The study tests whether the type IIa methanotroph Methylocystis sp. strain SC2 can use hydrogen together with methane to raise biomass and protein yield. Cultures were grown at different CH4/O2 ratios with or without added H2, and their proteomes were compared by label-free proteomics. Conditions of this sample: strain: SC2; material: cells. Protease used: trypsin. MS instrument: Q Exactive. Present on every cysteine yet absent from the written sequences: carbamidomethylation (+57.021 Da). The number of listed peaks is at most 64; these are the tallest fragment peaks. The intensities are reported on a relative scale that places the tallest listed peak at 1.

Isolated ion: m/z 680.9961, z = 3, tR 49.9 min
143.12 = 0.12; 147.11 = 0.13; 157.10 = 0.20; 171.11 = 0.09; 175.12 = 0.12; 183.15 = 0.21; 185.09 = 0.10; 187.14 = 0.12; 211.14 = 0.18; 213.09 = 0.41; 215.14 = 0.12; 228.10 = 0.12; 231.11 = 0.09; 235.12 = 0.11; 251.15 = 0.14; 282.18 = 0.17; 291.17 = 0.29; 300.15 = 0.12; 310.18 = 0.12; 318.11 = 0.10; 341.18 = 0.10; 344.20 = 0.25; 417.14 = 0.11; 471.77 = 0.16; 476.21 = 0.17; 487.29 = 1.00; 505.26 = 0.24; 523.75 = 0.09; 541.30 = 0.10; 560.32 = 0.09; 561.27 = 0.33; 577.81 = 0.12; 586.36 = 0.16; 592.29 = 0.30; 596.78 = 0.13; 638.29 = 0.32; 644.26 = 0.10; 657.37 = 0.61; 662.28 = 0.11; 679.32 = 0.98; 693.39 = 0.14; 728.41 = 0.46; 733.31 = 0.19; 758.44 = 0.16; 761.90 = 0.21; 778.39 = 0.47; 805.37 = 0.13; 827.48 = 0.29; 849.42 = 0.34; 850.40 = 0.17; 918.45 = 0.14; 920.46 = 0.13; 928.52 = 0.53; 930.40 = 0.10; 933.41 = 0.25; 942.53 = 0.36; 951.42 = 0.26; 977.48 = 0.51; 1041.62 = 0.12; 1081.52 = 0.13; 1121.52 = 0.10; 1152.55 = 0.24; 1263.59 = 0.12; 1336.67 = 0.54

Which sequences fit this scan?
IHGSNEPDTIGAAVSSGCIR - 0.99

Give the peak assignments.
- y6, 679.32
- y10, 977.48
- y7, 778.39
- y8, 849.42
- b11^2, 561.27
- b6, 638.29
- y5, 592.29
- b9, 951.42
- b9-H2O, 933.41
- y4, 505.26
- b9^2, 476.21
- b2, 251.15
- b12^2, 596.78
- y9, 920.46
- y1, 175.12
- b13, 1263.59
- b11, 1121.52
- b10-H2O^2, 523.75

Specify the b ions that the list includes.
b2, b6, b9, b11, b12 and b13.